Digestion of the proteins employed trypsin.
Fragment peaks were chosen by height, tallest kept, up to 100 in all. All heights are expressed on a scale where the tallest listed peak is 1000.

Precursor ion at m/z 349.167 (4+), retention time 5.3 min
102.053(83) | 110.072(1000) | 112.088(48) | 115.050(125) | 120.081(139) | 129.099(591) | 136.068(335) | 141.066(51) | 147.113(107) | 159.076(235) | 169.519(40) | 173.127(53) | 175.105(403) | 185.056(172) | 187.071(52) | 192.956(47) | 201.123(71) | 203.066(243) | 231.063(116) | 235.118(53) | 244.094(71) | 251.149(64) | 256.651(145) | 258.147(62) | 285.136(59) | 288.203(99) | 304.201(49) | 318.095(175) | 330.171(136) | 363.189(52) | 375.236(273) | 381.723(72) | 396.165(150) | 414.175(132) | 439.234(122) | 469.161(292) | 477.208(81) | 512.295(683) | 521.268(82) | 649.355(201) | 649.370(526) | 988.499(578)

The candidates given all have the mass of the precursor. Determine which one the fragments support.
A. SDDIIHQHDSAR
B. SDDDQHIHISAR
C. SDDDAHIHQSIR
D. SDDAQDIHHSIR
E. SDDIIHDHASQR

D, sequence SDDAQDIHHSIR. Totals of matched b and y ions: 2 for A, 2 for B, 4 for C, 9 for D and 2 for E.

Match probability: 99%
Fragment matches: Imm-H (110.072), Imm-R-NH3 (112.088), internal-DA-CO (159.076), internal-SI-CO (173.127), b2-H2O (185.056), internal-DA (187.071), internal-SI (201.123), b2 (203.066), internal-DD (231.063), internal-QD (244.094), internal-IH (251.149), y4²⁺ (256.651), y2 (288.203), b3 (318.095), y3 (375.236), y6²⁺ (381.723), y7²⁺ (439.234), y4 (512.295), y5 (649.355), y8-NH3 (988.499)